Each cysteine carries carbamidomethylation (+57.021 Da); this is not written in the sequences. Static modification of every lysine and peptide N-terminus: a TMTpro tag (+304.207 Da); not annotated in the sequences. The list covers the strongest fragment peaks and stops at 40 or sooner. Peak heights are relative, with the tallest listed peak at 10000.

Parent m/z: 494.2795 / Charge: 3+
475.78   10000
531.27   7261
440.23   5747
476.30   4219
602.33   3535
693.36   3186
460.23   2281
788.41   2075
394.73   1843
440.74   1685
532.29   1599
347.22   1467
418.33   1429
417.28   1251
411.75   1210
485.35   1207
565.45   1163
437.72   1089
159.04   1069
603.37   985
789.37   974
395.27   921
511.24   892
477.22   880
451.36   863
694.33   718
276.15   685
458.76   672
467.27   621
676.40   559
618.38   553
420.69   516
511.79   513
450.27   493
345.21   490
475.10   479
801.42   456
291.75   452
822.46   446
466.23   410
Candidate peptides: {"IFQWAADVAR": "99%"}
Modifications: only the fixed ones; Chemical formula: C63[13C]7H106N16[15N]2O17; Monoisotopic mass: 1479.8159 Da; Share of listed intensity explained: 70%; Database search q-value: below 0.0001; From protein: Long-chain-fatty-acid--CoA ligase (KY5_2677c, A0A291Q882); Taxon: Streptomyces formicae; Observed mass: 1479.817 Da; Order not fixed by the main ion series: A9-R10
Peak assignments:
475.78   10000 = b5++
531.27   7261 = y5+
440.23   5747 = b4++
476.30   4219 = unknown
602.33   3535 = y6+
693.36   3186 = b3+
460.23   2281 = y4+
788.41   2075 = y7+
394.73   1843 = y7++
440.74   1685 = unknown
532.29   1599 = unknown
347.22   1467 = b3++
418.33   1429 = b1+
417.28   1251 = unknown
411.75   1210 = unknown
485.35   1207 = unknown
565.45   1163 = b2+
437.72   1089 = unknown
159.04   1069 = imm W
603.37   985 = y6+ iso1
789.37   974 = y7+ iso1
395.27   921 = unknown
511.24   892 = b6++
477.22   880 = unknown
451.36   863 = unknown
694.33   718 = b3+ iso1
276.15   685 = unknown
458.76   672 = y8++
467.27   621 = unknown
676.40   559 = b3-NH3+
618.38   553 = b8++
420.69   516 = unknown
511.79   513 = unknown
450.27   493 = unknown
345.21   490 = y3+
475.10   479 = unknown
801.42   456 = unknown
291.75   452 = unknown
822.46   446 = unknown
466.23   410 = unknown

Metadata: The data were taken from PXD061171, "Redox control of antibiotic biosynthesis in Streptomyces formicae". The sample is from Streptomyces formicae. Digestion protease: trypsin. Acquired on Orbitrap Eclipse with CID. Fragment m/z values are accurate only to about 0.5.